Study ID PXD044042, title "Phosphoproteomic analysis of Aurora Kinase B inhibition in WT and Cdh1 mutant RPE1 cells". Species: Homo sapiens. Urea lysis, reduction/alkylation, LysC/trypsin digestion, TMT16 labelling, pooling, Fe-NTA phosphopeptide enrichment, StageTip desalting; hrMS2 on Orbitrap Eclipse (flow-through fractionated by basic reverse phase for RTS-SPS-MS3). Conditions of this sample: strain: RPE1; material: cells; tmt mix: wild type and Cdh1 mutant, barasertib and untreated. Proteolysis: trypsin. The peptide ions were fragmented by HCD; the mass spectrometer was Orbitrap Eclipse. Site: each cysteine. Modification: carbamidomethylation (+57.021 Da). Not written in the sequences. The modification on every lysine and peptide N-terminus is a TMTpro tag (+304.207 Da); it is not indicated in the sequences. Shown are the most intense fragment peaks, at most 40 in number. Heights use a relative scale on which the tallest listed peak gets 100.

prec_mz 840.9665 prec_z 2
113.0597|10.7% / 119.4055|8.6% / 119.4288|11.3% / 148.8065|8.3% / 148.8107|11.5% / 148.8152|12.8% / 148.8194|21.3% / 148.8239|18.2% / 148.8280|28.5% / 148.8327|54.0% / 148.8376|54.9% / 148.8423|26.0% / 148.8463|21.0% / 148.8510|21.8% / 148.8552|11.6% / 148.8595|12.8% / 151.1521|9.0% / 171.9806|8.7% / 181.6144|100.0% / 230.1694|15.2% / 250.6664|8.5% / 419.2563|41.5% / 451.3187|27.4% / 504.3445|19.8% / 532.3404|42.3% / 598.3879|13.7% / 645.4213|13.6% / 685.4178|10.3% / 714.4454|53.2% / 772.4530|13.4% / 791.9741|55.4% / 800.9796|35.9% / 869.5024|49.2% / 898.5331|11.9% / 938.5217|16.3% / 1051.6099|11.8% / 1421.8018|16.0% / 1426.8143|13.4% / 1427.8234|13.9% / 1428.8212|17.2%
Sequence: NLLS[+79.9663]PSSFK
Est. probability: 99%
Modifications: phosphorylation on S4 | Elemental formula: C61[13C]14H124N13[15N]4O23P | Theoretical neutral mass: 1679.9145 Da | Mass error: +2.4 ppm | Cleavages seen: 8 of 8 | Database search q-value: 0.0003 | Protein match: Zinc finger homeobox protein 4 (ZFHX4, Q86UP3) | Organism: Homo sapiens | Neutral mass: 1679.918 Da
Peak labels:
- 451.3187: y1
- 598.3879: y2
- 685.4178: y3
- 772.4530: y4
- 869.5024: y5
- 419.2563: b1
- 532.3404: b2
- 645.4213: b3
- 938.5217: y6-H3PO4
- 1051.6099: y7-H3PO4
- 714.4454: b4-H3PO4
- 898.5331: b6-H3PO4
- 504.3445: a2
- 791.9741: p-H3PO4^2